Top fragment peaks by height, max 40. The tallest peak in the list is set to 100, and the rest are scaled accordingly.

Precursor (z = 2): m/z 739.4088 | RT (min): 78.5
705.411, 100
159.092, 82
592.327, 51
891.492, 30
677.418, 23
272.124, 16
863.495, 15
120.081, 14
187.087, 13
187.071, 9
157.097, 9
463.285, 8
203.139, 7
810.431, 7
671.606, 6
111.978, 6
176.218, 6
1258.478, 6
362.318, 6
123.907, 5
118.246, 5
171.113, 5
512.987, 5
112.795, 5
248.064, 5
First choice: (+304.21)-GTELWLGVDAL
ID confidence: 98%
Runners-up: none close
Mods: a TMTpro tag on the N-terminus; Calculated mass: 1476.8149 Da; Precursor mass error: -8.0 ppm; Cleavages seen: 5 of 10; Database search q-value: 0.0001; Taxon: Homo sapiens; Measured neutral mass: 1476.803 Da; Peptide ends: one end was not made by the enzyme; Stretches of unproven order: G1-T2, L6-D9, A10-L11
Fragment ions: GV internal 157.097; immonium W 159.092; LG internal 171.113; DA internal 187.071; y2 203.139; GVD internal 272.124; b2 463.285; b3 592.327; a4 677.418; b4 705.411; a5 863.495; b5 891.492

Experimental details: The sample material stems from Homo sapiens. The sample: strain: LNCaP; material: nuclear lysate. The protease here was trypsin. Data were collected with HCD fragmentation on Orbitrap Exploris 480.